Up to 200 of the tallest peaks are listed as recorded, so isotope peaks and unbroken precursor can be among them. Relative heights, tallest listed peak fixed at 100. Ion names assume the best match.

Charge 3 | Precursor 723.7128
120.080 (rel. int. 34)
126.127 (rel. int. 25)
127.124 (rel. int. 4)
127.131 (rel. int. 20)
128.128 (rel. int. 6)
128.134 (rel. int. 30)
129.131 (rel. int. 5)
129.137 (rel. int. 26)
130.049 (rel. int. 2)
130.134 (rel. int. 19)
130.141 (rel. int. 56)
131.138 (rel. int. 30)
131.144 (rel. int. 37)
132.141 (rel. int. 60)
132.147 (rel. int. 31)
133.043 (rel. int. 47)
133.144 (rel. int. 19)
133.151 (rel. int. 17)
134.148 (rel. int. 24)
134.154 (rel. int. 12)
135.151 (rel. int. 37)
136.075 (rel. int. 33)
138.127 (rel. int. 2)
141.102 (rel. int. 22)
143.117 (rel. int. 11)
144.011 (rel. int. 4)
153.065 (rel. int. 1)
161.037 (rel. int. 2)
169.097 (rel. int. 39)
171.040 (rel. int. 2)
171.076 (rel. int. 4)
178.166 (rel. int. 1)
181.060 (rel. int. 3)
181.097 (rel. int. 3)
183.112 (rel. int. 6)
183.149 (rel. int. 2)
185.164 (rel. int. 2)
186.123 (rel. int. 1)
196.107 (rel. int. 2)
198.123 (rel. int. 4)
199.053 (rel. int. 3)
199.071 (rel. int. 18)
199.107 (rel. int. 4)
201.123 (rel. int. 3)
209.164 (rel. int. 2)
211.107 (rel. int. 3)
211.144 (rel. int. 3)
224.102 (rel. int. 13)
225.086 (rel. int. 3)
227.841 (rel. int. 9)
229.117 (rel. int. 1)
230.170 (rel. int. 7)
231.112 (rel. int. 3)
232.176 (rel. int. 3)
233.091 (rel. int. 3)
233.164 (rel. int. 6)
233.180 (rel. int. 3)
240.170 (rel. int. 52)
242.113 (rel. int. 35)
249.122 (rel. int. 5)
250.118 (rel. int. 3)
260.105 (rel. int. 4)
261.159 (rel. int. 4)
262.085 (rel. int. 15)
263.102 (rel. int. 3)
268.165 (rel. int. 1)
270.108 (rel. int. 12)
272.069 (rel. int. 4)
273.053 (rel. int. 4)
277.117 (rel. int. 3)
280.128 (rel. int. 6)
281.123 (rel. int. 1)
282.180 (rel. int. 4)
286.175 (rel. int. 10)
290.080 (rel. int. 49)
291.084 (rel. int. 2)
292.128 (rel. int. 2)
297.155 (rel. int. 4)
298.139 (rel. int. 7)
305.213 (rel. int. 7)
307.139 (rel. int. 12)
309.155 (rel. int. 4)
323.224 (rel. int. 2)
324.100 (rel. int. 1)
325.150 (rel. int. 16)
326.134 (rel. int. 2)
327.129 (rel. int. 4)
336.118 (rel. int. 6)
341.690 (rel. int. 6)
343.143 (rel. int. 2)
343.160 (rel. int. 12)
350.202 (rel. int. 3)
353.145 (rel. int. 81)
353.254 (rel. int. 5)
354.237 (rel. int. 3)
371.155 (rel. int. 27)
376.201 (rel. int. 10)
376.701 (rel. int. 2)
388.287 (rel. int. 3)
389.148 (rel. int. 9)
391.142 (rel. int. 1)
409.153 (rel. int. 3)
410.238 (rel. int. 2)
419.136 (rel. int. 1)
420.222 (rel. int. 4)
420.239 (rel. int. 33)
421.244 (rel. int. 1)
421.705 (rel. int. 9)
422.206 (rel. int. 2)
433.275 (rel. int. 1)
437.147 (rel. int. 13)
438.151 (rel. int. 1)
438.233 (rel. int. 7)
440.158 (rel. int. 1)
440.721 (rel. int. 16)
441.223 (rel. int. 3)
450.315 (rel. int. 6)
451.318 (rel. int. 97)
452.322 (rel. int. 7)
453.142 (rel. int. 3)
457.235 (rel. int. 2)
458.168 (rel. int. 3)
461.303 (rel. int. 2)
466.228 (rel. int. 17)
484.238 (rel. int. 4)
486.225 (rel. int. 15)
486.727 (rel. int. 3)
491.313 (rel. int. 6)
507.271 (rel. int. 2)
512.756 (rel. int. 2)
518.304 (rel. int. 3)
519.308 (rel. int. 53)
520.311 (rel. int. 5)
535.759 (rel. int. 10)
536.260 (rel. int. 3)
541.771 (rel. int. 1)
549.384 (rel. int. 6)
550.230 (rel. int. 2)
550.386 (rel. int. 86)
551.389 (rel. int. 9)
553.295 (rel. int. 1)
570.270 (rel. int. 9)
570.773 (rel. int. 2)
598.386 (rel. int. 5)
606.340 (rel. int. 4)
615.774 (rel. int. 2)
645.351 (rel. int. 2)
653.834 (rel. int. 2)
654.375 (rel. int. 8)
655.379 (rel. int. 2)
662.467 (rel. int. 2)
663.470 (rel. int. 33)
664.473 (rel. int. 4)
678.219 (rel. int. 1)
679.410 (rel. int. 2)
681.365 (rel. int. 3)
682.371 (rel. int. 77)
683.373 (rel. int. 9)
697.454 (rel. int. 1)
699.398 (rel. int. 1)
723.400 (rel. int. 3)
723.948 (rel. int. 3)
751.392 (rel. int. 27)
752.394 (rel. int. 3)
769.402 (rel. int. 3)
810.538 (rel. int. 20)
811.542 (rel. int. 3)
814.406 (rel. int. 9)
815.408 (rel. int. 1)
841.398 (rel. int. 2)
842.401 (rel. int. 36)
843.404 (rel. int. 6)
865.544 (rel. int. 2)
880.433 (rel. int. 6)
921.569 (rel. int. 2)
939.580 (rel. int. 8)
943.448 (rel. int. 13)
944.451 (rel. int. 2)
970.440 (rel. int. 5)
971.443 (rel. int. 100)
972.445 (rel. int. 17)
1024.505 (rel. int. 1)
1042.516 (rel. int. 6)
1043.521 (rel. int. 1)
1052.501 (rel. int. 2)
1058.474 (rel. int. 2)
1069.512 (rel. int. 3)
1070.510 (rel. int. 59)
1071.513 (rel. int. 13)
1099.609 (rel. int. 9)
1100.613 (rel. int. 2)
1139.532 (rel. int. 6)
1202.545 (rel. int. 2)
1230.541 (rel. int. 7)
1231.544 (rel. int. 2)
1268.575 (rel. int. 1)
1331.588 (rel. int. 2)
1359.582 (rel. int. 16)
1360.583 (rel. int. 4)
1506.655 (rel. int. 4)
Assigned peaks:
mz,ion
451.318,y1 +K[TMTpro]
550.386,y2 +V
663.470,y3 +L
810.538,y4 +F
939.580,y5 +E
1099.609,y6 +C[Carbamidomethyl]
420.239,b1 +[TMTpro]-D
519.308,b2 +V
682.371,b3 +Y
842.401,b4 +C[Carbamidomethyl]
971.443,b5 +E
1070.510,b6 +V
1230.541,b7 +C[Carbamidomethyl]
1359.582,b8 +E
1506.655,b9 +F
921.569,y5-H2O
1052.501,b6-H2O
491.313,a2
654.375,a3
814.406,a4
943.448,a5
1042.516,a6
1202.545,a7
1331.588,a8
201.123,int(EV-CO)
211.107,int(EV-H2O)
229.117,int(EV)
233.164,int(FL-CO)
249.122,int(EF-CO)
260.105,int(VC[Carbamidomethyl])
261.159,int(FL)
262.085,int(C[Carbamidomethyl]E-CO)
272.069,int(C[Carbamidomethyl]E-H2O)
277.117,int(EF)
290.080,int(C[Carbamidomethyl]E)
324.100,int(YC[Carbamidomethyl])
389.148,int(C[Carbamidomethyl]EV)
419.136,int(C[Carbamidomethyl]EF-H2O)
437.147,int(C[Carbamidomethyl]EF)
453.142,int(YC[Carbamidomethyl]E)
550.230,int(C[Carbamidomethyl]EFL)
120.080,F immonium
133.043,C(cam) immonium
136.075,Y immonium
305.213,cleaved tag
126.127,reporter ion
127.124,reporter ion
127.131,reporter ion
128.128,reporter ion
128.134,reporter ion
129.131,reporter ion
129.137,reporter ion
130.134,reporter ion
130.141,reporter ion
131.138,reporter ion
131.144,reporter ion
132.141,reporter ion
132.147,reporter ion
133.144,reporter ion
133.151,reporter ion
134.148,reporter ion
134.154,reporter ion
135.151,reporter ion
291.084,int(C[Carbamidomethyl]E) M+1
421.244,b1 M+1
438.151,int(C[Carbamidomethyl]EF) M+1
452.322,y1 M+1
520.311,b2 M+1
551.389,y2 M+1
655.379,a3 M+1
664.473,y3 M+1
683.373,b3 M+1
811.542,y4 M+1
815.408,a4 M+1
843.404,b4 M+1
944.451,a5 M+1
972.445,b5 M+1
1043.521,a6 M+1
1071.513,b6 M+1
1100.613,y6 M+1
1231.544,b7 M+1
1360.583,b8 M+1
Suggested sequence: [TMTpro]-DVYC[Carbamidomethyl]EVC[Carbamidomethyl]EFLVK[TMTpro]
Conf.: 0.99
PTMs: a TMTpro tag on the N-terminus, carbamidomethylation on C4, carbamidomethylation on C7 and a TMTpro tag on K12 | Calculated mass: 2168.1143 Da | Mass error: +1.0 ppm | Cleavages seen: 11 of 11 | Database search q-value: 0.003 | Organism: Homo sapiens | Neutral mass: 2168.117 Da | Peptide ends: one end was not made by the enzyme | Stretches of unproven order: none

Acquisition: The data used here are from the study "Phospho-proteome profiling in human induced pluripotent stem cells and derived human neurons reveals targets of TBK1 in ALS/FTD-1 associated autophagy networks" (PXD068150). The sample analysed here came from Homo sapiens. The proteins were cleaved with trypsin. Fragmentation | HCD.